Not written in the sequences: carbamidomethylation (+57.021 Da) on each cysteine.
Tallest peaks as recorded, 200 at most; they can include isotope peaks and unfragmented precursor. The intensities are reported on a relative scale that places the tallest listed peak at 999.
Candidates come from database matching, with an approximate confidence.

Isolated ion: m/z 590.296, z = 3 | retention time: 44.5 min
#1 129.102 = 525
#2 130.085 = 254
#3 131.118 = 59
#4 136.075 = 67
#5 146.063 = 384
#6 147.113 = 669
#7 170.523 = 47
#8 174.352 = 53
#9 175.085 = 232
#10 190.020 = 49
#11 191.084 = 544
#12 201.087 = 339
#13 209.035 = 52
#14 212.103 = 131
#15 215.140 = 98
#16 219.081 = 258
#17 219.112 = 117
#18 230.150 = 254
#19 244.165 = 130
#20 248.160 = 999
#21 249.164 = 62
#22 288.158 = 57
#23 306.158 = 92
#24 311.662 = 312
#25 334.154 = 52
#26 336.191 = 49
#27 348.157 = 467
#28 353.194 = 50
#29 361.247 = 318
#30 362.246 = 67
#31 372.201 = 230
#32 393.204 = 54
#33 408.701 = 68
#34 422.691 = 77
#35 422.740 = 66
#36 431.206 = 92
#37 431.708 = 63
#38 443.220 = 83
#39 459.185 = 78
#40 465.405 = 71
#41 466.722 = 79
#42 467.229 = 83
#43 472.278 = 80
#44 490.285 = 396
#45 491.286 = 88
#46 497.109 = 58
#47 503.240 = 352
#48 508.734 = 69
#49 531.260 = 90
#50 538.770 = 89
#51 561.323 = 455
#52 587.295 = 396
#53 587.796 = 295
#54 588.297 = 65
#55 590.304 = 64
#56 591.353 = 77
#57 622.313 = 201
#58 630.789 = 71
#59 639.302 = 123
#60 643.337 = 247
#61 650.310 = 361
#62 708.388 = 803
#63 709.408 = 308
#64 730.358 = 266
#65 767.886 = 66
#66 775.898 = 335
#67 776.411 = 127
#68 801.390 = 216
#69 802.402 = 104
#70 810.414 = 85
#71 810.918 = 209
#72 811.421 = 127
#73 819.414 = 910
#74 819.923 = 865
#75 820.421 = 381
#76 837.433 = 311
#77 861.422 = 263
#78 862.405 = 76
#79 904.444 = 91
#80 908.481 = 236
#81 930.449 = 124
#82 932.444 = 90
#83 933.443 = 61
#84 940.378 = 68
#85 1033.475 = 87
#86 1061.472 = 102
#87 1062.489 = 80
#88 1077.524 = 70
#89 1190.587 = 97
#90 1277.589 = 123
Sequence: MSQRFPNAEFAEITK
Conf.: very high
Not ruled out: none
Modified residues: none
Species: Rattus norvegicus
Order not shown by the fragments: Q3-R4, P6-N7
Annotated peaks: 129.102 y1-H2O | 130.085 y1-NH3 | 147.113 y1 | 191.084 a2 | 201.087 int. AE | 212.103 int. PN | 215.140 int. IT | 219.081 b2 | 219.112 int. FA | 230.150 y2-H2O | 248.160 y2 | 249.164 y2+i | 348.157 int. AEF | 361.247 y3 | 372.201 int. SQR | 422.691 b7-NH3²⁺ | 431.206 b7²⁺ | 431.708 b7²⁺+i | 466.722 b8²⁺ | 472.278 y4-H2O | 490.285 y4 | 491.286 y4+i | 503.240 b4 | 561.323 y5 | 622.313 a5 | 650.310 b5 | 708.388 y6 | 775.898 y13²⁺ | 810.414 y14-H2O²⁺ | 810.918 y14-NH3²⁺ | 811.421 y14-NH3²⁺+i | 819.414 y14²⁺ | 819.923 y14²⁺+i | 820.421 y14²⁺+2i | 837.433 y7 | 904.444 a8 | 908.481 y8 | 932.444 b8 | 933.443 b8+i | 1061.472 b9

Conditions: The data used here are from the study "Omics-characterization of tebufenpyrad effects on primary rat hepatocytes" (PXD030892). Sample: Rattus norvegicus. Recorded for this sample: treatment: vehicle (DMSO); dose: 0 µM (1% DMSO); time: 24 h. Protease: trypsin. The instrument was Q Exactive.